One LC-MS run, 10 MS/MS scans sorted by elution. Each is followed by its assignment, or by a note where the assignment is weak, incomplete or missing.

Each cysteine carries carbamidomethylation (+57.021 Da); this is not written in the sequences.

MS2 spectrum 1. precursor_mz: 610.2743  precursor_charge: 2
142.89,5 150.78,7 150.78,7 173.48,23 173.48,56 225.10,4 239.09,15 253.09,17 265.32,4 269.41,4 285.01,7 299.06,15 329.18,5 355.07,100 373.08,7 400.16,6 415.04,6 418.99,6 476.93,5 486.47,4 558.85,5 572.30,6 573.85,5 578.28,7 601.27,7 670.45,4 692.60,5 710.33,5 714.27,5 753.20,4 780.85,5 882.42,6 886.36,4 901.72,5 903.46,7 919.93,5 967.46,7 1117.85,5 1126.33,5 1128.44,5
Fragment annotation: 225.10 (a2+), 253.09 (b2+), 329.18 (y3-NH3+), 400.16 (b3+), 572.30 (y5+), 578.28 (parent-CH4SO++), 601.27 (parent-H2O++), 903.46 (y8-CH4SO+), 967.46 (y8+)
Sequence: DHFM[Oxidation]TPEQAK (prob. 90%)
Error: +0.1 ppm | Explained intensity: 16% | Protein's organism: Chlamydomonas reinhardtii | Order not shown by the fragments: D1-H2, M4-T5, P6-K10

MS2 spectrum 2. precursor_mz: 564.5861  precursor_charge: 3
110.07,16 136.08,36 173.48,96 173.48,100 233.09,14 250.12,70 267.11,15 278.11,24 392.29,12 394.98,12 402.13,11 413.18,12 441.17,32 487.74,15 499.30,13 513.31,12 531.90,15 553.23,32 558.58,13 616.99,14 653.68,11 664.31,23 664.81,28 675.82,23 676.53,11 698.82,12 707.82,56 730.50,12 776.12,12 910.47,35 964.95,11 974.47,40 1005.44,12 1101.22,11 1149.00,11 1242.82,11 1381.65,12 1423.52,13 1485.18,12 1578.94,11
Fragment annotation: 110.07 (Imm-H), 136.08 (Imm-Y), 250.12 (a2+), 278.11 (b2+), 441.17 (int(SSEH)), 487.74 (y10++), 499.30 (y5-CH4SO+), 558.58 (parent-H2O+++), 664.31 (y13++), 664.81 (y13++ 13C), 675.82 (y14-CH4SO++), 698.82 (y14-H2O++), 707.82 (y14++), 910.47 (y10-CH4SO+), 974.47 (y10+)
Sequence: NYSSEHPGEGAM[Oxidation]AAVR (prob. 60%)

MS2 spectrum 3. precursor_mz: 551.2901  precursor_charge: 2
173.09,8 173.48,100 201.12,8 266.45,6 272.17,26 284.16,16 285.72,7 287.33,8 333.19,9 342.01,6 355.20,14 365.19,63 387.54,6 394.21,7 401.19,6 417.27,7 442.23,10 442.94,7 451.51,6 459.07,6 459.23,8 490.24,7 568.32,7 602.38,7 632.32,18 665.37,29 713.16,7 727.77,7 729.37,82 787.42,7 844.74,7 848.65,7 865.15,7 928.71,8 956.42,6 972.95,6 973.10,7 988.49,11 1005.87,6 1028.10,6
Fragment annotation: 201.12 (b2+), 284.16 (b3-H2O+), 333.19 (y6-CH4SO++), 355.20 (b4-H2O+), 365.19 (y6++), 442.23 (y8-H2O++), 568.32 (y5-CH4SO+), 632.32 (y5+), 665.37 (y6-CH4SO+), 729.37 (y6+), 988.49 (y9+)
Sequence: ISTAPPVM[Oxidation]NR (prob. 90%)
Error: +0.7 ppm | Explained intensity: 46% | Protein's organism: Chlamydomonas reinhardtii | Order not shown by the fragments: T3-A4, P6-R10

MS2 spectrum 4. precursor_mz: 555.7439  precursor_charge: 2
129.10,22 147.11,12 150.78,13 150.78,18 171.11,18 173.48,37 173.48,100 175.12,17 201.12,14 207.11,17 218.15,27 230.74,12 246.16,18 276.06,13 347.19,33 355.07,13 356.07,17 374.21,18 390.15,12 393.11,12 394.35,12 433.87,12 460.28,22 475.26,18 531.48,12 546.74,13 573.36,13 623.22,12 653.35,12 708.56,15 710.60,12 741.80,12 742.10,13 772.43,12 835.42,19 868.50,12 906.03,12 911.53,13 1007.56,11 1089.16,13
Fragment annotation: 129.10 (y1-H2O+), 147.11 (y1+), 201.12 (y2-NH3+), 218.15 (y2+), 276.06 (b2+), 347.19 (y3+), 460.28 (y4+), 546.74 (parent-H2O++), 573.36 (y5+), 835.42 (y7+)
Sequence: CDDM[Oxidation]IIEAK (prob. 99%)
Error: -0.0 ppm | Explained intensity: 26% | Protein's organism: Chlamydomonas reinhardtii | Order not shown by the fragments: C1-D2, D3-M4

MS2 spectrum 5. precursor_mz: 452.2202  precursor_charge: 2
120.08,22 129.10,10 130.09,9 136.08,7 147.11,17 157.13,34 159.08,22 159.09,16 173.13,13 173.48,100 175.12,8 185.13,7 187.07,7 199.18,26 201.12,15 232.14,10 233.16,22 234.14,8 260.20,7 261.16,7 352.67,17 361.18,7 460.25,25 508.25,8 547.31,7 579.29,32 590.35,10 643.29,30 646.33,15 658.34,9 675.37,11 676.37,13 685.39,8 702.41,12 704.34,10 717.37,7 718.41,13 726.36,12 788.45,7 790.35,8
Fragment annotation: 159.08 (a2+), 159.09 (Imm-W), 175.12 (y1+), 187.07 (b2+), 232.14 (y2+), 361.18 (y3+), 460.25 (y4+), 646.33 (y5+), 717.37 (y6+)
Sequence: DAAWVEGR (prob. 99%)
Error: +1.3 ppm | Explained intensity: 19% | Protein's organism: Chlamydomonas reinhardtii | Order not shown by the fragments: D1-A2

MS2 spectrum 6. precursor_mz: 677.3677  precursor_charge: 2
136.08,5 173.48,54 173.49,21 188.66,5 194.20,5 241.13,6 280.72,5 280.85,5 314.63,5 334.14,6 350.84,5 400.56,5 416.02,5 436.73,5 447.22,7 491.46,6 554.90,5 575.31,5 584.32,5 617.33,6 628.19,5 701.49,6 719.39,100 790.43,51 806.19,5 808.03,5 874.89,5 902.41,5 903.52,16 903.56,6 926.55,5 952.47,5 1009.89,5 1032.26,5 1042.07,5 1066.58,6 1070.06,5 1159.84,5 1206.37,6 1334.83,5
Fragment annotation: 136.08 (Imm-Y), 575.31 (y11-H2O++), 584.32 (y11++), 617.33 (b6-H2O+), 719.39 (y7+), 790.43 (y8+), 903.52 (y9+), 1066.58 (y10+)
Sequence: VSTYLAPGGPHVR (prob. 90%)
Error: +0.6 ppm | Explained intensity: 46% | Protein's organism: Chlamydomonas reinhardtii | Order not shown by the fragments: V1-S2, P7-R13

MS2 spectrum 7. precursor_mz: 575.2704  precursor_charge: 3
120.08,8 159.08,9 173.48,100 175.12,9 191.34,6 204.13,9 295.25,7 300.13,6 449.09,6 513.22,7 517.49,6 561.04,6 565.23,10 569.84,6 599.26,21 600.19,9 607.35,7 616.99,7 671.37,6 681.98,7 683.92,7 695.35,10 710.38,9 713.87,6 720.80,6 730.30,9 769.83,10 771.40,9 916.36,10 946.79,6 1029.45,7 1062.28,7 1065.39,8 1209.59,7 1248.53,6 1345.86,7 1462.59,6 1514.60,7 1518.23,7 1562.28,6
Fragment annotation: 175.12 (y1+), 300.13 (y4++), 599.26 (y4+), 695.35 (b6+), 730.30 (y5+), 916.36 (y7+), 1029.45 (y8+)
Sequence: VHPM[Oxidation]TLLDAMCTYR (prob. 90%)
Error: +0.1 ppm | Explained intensity: 18% | Order not shown by the fragments: V1-L6, D8-A9, C11-Y13

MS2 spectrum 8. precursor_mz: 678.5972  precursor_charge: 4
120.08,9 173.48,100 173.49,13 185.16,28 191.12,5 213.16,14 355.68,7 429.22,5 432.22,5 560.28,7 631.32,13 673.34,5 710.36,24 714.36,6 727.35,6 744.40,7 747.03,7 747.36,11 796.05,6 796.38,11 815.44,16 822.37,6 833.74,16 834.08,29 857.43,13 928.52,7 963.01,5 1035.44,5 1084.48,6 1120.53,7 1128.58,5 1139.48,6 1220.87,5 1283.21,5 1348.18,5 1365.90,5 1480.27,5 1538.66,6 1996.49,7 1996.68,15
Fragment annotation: 120.08 (Imm-F), 185.16 (a2+), 213.16 (b2+), 432.22 (y4+), 560.28 (y5+), 631.32 (y6+), 744.40 (y7+), 747.03 (y21+++), 747.36 (y21+++ 13C), 796.05 (y22+++), 796.38 (y22+++ 13C), 815.44 (y8+), 833.74 (y23+++), 834.08 (y23+++ 13C), 928.52 (y9+)
Sequence: LVLFGDEEHEATKENALALAQEAGR (prob. 90%)
Error: +1.3 ppm | Explained intensity: 41% | Protein's organism: Chlamydomonas reinhardtii | Order not shown by the fragments: L1-V2, G5-A16, E22-R25

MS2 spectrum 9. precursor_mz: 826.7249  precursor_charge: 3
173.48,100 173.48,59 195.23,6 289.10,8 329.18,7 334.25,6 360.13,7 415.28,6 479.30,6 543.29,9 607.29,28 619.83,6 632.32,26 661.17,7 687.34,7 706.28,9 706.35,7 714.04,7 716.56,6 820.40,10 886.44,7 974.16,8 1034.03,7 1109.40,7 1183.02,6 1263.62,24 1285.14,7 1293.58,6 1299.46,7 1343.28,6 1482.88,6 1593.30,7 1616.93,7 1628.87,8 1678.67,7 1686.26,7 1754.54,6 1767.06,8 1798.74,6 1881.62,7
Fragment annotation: 543.29 (y5-CH4SO+), 607.29 (y5+), 706.35 (y6+), 820.40 (y7+), 886.44 (b9+), 1293.58 (y12+)
Sequence: SALAACQALLDAGADTENVDLM[Oxidation]GR (prob. 60%)

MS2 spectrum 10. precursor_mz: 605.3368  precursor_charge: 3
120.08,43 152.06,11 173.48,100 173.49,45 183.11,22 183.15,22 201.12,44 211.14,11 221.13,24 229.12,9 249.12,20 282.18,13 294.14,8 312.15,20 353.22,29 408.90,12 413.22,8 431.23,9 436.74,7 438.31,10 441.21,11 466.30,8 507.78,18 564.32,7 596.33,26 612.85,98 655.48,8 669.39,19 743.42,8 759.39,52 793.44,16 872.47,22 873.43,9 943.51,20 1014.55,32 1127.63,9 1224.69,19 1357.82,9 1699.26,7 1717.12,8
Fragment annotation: 120.08 (Imm-F), 183.15 (int(LP-CO)), 201.12 (a2+), 211.14 (int(LP)), 221.13 (int(TF-CO)), 229.12 (b2+), 249.12 (int(TF)), 282.18 (int(PLA)), 312.15 (b3-H2O+), 353.22 (int(PLAA)), 436.74 (y7++), 466.30 (int(PLAAL)), 507.78 (y9++), 564.32 (y10++), 596.33 (y5+), 612.85 (y11++), 669.39 (y12++), 759.39 (y6+), 793.44 (y14++), 872.47 (y7+), 943.51 (y8+), 1014.55 (y9+), 1127.63 (y10+), 1224.69 (y11+)
Sequence: EVTFLPLAALYGHNIR (prob. 99%)
Error: -0.0 ppm | Explained intensity: 67% | Protein's organism: Chlamydomonas reinhardtii | Order not shown by the fragments: E1-V2, T3-F4, G12-R16

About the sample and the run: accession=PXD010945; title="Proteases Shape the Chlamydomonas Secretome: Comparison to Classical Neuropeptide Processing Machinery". Derived from Chlamydomonas reinhardtii. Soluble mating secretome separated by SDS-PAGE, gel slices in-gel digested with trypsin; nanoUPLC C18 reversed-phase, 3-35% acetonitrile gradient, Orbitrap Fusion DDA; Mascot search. Sample conditions: material: soluble secretome of mating gametes; extract: SDS-PAGE gel slice, tryptic digest. Enzyme used for proteolysis: trypsin. The fragmentation method was HCD, and the measurements were made on Orbitrap Fusion.